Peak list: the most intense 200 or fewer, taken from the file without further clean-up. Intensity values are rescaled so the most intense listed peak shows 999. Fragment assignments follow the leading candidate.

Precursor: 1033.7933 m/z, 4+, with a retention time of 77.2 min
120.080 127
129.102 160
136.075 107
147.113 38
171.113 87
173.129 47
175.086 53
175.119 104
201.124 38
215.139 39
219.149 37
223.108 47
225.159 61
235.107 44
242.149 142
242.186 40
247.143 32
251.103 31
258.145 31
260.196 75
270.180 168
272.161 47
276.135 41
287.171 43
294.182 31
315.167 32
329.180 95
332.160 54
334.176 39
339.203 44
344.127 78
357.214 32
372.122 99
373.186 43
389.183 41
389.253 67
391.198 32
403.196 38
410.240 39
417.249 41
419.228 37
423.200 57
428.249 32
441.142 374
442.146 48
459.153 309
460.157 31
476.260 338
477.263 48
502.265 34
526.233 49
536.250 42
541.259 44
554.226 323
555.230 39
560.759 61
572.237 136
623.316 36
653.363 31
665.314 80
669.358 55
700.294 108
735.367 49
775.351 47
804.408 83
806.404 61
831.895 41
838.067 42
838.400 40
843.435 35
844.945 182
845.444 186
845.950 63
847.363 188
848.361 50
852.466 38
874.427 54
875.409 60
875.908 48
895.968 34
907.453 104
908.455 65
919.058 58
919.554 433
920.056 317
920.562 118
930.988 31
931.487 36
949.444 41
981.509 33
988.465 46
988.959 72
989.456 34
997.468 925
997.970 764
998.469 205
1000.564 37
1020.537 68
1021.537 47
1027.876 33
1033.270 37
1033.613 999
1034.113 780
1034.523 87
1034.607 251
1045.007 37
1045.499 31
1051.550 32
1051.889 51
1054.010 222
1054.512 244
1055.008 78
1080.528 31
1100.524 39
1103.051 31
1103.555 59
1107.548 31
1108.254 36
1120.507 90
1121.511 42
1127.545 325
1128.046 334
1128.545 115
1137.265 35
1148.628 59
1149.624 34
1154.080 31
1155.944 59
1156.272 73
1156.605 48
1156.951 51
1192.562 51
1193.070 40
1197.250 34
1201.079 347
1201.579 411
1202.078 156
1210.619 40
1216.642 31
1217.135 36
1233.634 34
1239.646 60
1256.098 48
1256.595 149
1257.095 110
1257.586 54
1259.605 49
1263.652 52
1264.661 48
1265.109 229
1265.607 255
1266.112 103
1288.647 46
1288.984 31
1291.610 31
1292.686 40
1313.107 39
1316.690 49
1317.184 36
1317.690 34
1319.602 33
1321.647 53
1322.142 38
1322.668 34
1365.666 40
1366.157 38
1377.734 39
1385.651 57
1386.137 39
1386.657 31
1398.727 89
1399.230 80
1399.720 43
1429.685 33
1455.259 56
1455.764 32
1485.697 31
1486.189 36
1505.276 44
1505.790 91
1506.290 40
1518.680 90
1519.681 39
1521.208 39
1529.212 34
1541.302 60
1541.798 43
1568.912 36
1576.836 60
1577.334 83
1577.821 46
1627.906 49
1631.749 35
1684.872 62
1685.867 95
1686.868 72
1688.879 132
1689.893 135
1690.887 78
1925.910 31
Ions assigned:
147.113  y1 +K
260.196  y2 +L
735.367  y6
806.404  y7 +A
907.453  y8 +T
1020.537  y9 +I
1148.628  y10 +K
1263.652  y11 +D
1688.879  y16
844.945  y16²⁺
930.988  y18²⁺ +AT
1103.051  y21²⁺ +TQD
1216.642  y23²⁺ +KV
1316.690  y25²⁺ +SL
1505.276  y28²⁺ +TLY
1155.944  y34³⁺
171.113  b2 +IG
270.180  b3 +V
417.249  b4 +F
981.509  b10
129.102  y1-H2O
357.214  y3-H2O
242.186  a3
389.253  a4
120.080  immonium F
136.075  immonium Y
845.444  y16²⁺+i
845.950  y16²⁺+2i
908.455  y8+i
931.487  y18²⁺+i
1021.537  y9+i
1103.555  y21²⁺+i
1149.624  y10+i
1156.272  y34³⁺+i
1156.605  y34³⁺+2i
1217.135  y23²⁺+i
1264.661  y11+i
1317.184  y25²⁺+i
1317.690  y25²⁺+2i
1505.790  y28²⁺+i
1506.290  y28²⁺+2i
1689.893  y16+i
1690.887  y16+2i
Shortlist:
1. IGVFSYGSGLAATLYSLKVTQDATPGSALDKITASLC[+57.0215]DLK (90%)
Modified residues: carbamidomethylation on C37 | Chemical formula: C184H299N45O60S | Theoretical neutral mass: 4131.1450 Da | Error: -0.2 ppm | Order taken from the database: I1-G2, S5-Y6, G7-L10, T13-Y15, S16-L17, K18-V19, T20-D22, A23-T24, P25-L29, S35-D38

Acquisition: Source organism: Homo sapiens. The proteins had been digested by trypsin. Fragmented by HCD.